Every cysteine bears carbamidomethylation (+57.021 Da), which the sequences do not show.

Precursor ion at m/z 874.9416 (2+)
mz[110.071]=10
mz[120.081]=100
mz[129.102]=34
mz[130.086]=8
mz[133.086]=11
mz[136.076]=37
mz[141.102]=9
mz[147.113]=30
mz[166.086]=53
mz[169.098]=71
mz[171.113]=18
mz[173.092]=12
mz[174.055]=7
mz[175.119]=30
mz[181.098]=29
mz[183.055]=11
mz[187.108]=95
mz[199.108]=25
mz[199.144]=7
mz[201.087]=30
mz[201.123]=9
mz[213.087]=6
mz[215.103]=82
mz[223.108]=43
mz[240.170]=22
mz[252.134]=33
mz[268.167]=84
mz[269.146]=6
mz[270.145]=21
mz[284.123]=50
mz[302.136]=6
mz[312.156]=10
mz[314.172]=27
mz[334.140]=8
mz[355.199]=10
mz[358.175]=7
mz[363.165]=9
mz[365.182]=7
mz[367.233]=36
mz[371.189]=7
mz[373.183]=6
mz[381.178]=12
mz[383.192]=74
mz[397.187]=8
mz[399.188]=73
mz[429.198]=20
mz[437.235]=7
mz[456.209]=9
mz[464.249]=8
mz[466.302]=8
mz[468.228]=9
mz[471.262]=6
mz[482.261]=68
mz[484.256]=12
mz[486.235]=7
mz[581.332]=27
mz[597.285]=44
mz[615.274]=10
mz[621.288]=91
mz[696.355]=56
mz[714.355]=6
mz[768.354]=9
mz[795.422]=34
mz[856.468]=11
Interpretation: DVVDPAVVVSFPTAEGF (near certain)
Precursor mass error: +1.0 ppm; Explained intensity: 62%; Cleavages seen: 10 of 16; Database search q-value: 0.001; Neutral mass: 1747.869 Da; Residues whose order the peaks leave open: D1-V2, P5-A6, V9-S10, P12-E15
Annotated peaks: {"166.086": "y1+", "223.108": "y2+", "621.288": "y6+", "768.354": "y7+", "215.103": "b2+", "314.172": "b3+", "429.198": "b4+", "597.285": "b6+", "696.355": "b7+", "795.422": "b8+", "334.140": "y3-H2O+", "187.108": "a2+", "252.134": "internal PTA-H2O", "268.167": "internal PAV", "270.145": "internal PTA", "284.123": "internal DPA", "302.136": "internal TAE", "312.156": "internal VDP", "367.233": "internal PAVV", "383.192": "internal VDPA", "399.188": "internal PTAE", "456.209": "internal PTAEG", "466.302": "internal PAVVV", "120.081": "imm(F)"}

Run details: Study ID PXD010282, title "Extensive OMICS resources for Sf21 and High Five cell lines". Organisms in this study: Spodoptera frugiperda and Trichoplusia ni. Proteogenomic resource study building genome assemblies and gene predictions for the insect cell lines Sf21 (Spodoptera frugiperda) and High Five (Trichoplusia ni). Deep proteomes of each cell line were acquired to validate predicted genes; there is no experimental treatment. Enzymatic digestion was performed using trypsin. Fragments with a clear isotope pattern were recalculated as singly charged ions.